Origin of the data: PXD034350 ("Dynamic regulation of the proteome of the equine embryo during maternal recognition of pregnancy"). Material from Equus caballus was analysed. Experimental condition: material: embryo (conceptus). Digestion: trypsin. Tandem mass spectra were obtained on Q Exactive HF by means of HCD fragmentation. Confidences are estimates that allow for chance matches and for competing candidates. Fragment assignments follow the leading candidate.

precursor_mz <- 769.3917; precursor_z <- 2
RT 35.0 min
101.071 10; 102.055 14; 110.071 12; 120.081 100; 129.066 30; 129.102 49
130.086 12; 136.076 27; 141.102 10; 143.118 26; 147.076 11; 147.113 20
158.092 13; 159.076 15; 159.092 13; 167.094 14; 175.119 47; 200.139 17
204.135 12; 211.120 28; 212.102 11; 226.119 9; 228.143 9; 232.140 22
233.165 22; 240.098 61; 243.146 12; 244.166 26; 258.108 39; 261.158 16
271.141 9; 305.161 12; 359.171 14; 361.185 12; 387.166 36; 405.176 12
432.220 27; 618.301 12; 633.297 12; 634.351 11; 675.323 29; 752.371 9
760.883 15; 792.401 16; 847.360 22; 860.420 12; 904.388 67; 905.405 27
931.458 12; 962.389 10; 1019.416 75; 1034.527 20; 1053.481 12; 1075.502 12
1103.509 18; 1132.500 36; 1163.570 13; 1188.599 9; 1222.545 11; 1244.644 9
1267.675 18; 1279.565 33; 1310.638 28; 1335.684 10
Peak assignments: 175.119 [y1+ +R]; 792.401 [y6+]; 1034.527 [y8+ +EL]; 1163.570 [y9+ +E]; 1310.638 [y10+ +F]; 228.143 [b2+ +AR]; 633.297 [b5+ +FEE]; 860.420 [b7+ +LN]; 931.458 [b8+ +A]; 1103.509 [b9+ +D[Carbamidomethyl]]; 158.092 [y1-NH3+]; 305.161 [y2-NH3+]; 211.120 [b2-NH3+]; 760.883 [parent-NH3++]; 102.055 [imm(E)]; 120.081 [imm(F)]
Best candidate: ARFEELNAD[Carbamidomethyl]LFR
Posterior probability: 90%
Mods: carbamidomethylation on D9; Theoretical neutral mass: 1536.7685 Da; Precursor error: +0.2 ppm; Share of listed intensity explained: 27%; Bonds covered: 9 of 11; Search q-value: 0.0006; Precursor neutral mass: 1536.769 Da; Stretches of unproven order: A1-R2, L10-F11